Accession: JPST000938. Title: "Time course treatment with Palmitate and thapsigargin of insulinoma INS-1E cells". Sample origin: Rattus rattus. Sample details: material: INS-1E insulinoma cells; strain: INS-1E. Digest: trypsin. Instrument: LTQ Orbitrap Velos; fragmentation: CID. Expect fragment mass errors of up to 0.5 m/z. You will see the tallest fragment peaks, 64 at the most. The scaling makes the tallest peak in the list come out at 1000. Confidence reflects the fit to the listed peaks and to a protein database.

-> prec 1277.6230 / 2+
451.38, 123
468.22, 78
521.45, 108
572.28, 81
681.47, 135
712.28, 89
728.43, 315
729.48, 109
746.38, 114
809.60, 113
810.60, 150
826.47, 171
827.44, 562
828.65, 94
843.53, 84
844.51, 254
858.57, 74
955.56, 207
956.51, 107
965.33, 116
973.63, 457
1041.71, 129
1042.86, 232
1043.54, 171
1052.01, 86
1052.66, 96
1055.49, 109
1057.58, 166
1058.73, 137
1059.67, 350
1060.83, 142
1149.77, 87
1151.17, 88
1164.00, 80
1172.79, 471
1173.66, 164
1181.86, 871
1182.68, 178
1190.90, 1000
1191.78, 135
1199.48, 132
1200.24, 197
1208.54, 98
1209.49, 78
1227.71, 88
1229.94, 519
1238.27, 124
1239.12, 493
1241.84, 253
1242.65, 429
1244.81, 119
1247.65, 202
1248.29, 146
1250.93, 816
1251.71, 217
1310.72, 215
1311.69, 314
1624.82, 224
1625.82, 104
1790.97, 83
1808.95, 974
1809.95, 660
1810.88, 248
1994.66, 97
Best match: (+304.21)-ESPRPPAAAEAPAGSDGEDGGRR - very likely
Modifications: an iTRAQ 8-plex tag on the N-terminus
Formula: C97[13C]7H168N35[15N]O39
Theoretical neutral mass: 2553.2475 Da
Mass error: -6.3 ppm
Intensity explained: 34%
Cleavages seen: 6 of 22
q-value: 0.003
From protein: La ribonucleoprotein 1, translational regulator (Larp1, A0A8I6GJC3)
Precursor neutral mass: 2553.231 Da
Residues the ladder does not order: E1-S2, P3-A9, A11-D16, G17-D19, G20-R22
What each peak is: 521.45 (b2+), 728.43 (y7-H2O+), 729.48 (y7-H2O+ isotope), 746.38 (y7+), 843.53 (a5+), 844.51 (y8-NH3+), 1055.49 (b19++), 1181.86 (b9+), 1182.68 (b9+ isotope), 1190.90 (b22++), 1244.81 (y13+), 1310.72 (b10+), 1790.97 (b16-H2O+), 1808.95 (b16+), 1809.95 (b16+ isotope)